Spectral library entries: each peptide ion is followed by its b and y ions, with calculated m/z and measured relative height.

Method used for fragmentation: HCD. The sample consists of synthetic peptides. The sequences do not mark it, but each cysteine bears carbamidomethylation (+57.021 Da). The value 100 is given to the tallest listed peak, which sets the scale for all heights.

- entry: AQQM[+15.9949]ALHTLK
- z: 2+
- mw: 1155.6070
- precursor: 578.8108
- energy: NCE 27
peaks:
147.113=30 y1|200.103=100 b2|260.197=17 y2|328.162=25 b3|361.245=40 y3|415.234=1 y7 2+|449.216=7 b8 2+|475.197=11 b4
479.263=69 y8 2+|498.303=46 y4|505.758=3 b9 2+|543.292=30 y9 2+|546.234=11 b5|611.388=22 y5|659.318=12 b6|682.425=32 y6
796.377=21 b7|829.460=44 y7|897.425=11 b8|957.519=95 y8|1010.509=20 b9

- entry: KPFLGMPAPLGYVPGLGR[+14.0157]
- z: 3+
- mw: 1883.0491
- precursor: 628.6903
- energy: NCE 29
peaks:
189.135=2 y1|246.156=2 y2|257.161=26 y5 2+|416.262=6 y4|470.260=8 b9 2+|513.314=100 y5|521.806=12 y10 2+|555.312=6 b11 2+
612.383=10 y6|636.844=2 b12 2+|674.369=12 b6|775.446=7 y7|832.468=23 y8|842.459=26 b8|945.552=3 y9|1042.604=6 y10
1052.596=2 b10|1109.618=11 b11|1272.681=10 b12|1371.749=2 b13

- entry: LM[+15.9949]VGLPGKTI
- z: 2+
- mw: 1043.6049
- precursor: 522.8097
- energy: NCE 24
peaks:
132.102=5 y1|233.150=16 y2|261.127=56 b2|360.195=22 b3|361.245=2 y3|406.739=2 b8 2+|417.217=15 b4|418.266=3 y4
457.262=18 b9 2+|466.268=8 y9 2+|515.319=100 y5|530.301=45 b5|627.353=2 b6|628.403=7 y6|684.375=2 b7|685.424=36 y7
784.493=68 y8|812.470=10 b8|913.518=6 b9|931.528=5 y9

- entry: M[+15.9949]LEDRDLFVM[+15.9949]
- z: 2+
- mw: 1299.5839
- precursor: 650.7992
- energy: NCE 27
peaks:
166.053=100 y1|261.127=5 b2|265.122=41 y2|390.169=3 b3|412.190=6 y3|445.208=8 b7 2+|518.742=9 b8 2+|568.276=4 b9 2+
776.324=6 b6|796.402=1 y6|889.408=29 b7|911.429=7 y7|1036.477=67 b8|1040.472=14 y8|1135.545=58 b9|1153.556=2 y9

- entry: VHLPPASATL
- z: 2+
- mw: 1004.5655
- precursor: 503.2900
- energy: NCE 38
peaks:
132.102=39 y1|233.150=67 y2|237.135=100 b2|272.666=5 b5 2+|350.219=99 b3|351.700=3 b7 2+|447.271=9 b4|544.324=1 b5
615.361=17 b6|656.361=7 y7|702.393=19 b7|773.430=16 b8|874.478=3 b9

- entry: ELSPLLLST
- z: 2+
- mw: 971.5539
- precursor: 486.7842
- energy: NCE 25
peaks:
120.066=55 y1|207.098=100 y2|243.134=13 b2|320.182=10 y3|540.303=31 b5|643.403=17 y6|653.387=67 b6|730.435=19 y7
766.471=32 b7

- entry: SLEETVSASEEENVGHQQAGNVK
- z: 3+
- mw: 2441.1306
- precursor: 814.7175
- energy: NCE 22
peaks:
201.123=18 b2|330.166=11 b3|459.209=9 b4|560.256=9 b5|576.299=1 y11 2+|659.325=10 b6|705.342=4 y13 2+|746.357=4 b7
769.863=9 y14 2+|813.379=37 y15 2+|848.898=29 y16 2+|892.414=100 y17 2+|941.948=41 y18 2+|992.472=37 y19 2+|1037.549=1 y10|1056.993=35 y20 2+
1121.515=39 y21 2+

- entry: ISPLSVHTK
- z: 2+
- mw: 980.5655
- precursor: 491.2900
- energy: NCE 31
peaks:
147.113=6 y1|201.123=19 b2|248.160=6 y2|298.176=3 b3|342.706=2 y6 2+|385.219=13 y3|391.232=100 y7 2+|434.748=14 y8 2+
484.288=6 y4|571.320=49 y5|684.404=28 y6|781.457=49 y7|868.489=13 y8

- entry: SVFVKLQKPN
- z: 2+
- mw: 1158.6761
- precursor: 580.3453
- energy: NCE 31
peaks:
133.061=3 y1|187.108=46 b2|230.114=100 y2|334.176=88 b3|358.208=26 y3|364.227=25 y6 2+|413.761=18 y7 2+|433.245=21 b4
486.267=19 y4|487.295=91 y8 2+|514.319=6 b9 2+|536.829=7 y9 2+|561.340=5 b5|599.351=41 y5|674.424=21 b6|727.446=62 y6
802.482=15 b7|826.515=24 y7|930.577=13 b8|973.583=25 y8

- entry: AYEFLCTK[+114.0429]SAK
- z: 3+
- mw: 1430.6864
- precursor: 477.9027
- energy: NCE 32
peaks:
147.113=26 y1|218.150=8 y2|235.108=38 b2|305.182=33 y3|324.687=2 y5 2+|364.150=18 b3|404.703=11 y6 2+|461.245=11 y7 2+
511.219=4 b4|534.779=6 y8 2+|547.320=31 y4|624.303=4 b5|643.298=3 b10 2+|648.367=63 y5|808.398=100 y6|921.482=48 y7
1068.551=12 y8|1197.593=3 y9

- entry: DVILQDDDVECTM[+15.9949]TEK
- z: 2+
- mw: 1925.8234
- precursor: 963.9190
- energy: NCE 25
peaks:
147.113=5 y1|215.103=53 b2|276.155=4 y2|328.187=100 b3|377.203=10 y3|441.271=30 b4|524.238=9 y4|569.329=7 b5
625.286=13 y5|684.356=4 b6|743.787=12 y12 2+|785.317=24 y6|799.383=4 b7|800.329=29 y13 2+|856.871=14 y14 2+|914.359=35 y7
1013.428=12 y8|1128.455=13 y9|1142.521=4 b10|1243.482=19 y10|1358.509=56 y11|1486.567=41 y12|1599.651=23 y13|1712.735=2 y14

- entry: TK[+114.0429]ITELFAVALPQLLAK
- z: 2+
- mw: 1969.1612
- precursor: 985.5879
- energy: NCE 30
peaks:
147.113=4 y1|218.150=7 y2|331.234=9 y3|344.193=40 b2|444.318=7 y4|457.277=59 b3|558.325=11 b4|559.316=3 b9 2+
594.835=2 b10 2+|669.429=100 y6|687.367=22 b5|757.453=6 y14 2+|763.932=3 b13 2+|782.513=27 y7|800.451=33 b6|853.551=59 y8
947.520=18 b7|952.619=37 y9|1018.557=19 b8|1023.656=56 y10|1117.625=17 b9|1170.724=68 y11|1188.662=14 b10|1283.809=35 y12
1301.746=19 b11|1412.851=17 y13|1513.899=34 y14|1626.983=19 y15

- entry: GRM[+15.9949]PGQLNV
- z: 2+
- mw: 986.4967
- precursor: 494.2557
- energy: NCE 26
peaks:
118.086=10 y1|214.130=3 b2|232.129=58 y2|322.153=25 b6 2+|345.213=12 y3|361.165=24 b3|378.695=35 b7 2+|435.716=53 b8 2+
515.240=13 b5|627.346=11 y6|643.298=75 b6|756.382=100 b7|774.381=4 y7|870.425=22 b8

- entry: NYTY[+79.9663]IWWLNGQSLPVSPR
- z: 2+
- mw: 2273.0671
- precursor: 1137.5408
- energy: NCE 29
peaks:
272.172=13 y2|278.114=8 b2|359.204=27 y3|555.325=100 y5|622.191=42 b4|668.409=9 y6|735.275=25 b5|755.441=10 y7
921.354=13 b6|940.521=34 y9|1054.564=61 y10|1107.434=10 b7|1167.648=58 y11|1353.727=50 y12|1539.807=45 y13|1652.891=9 y14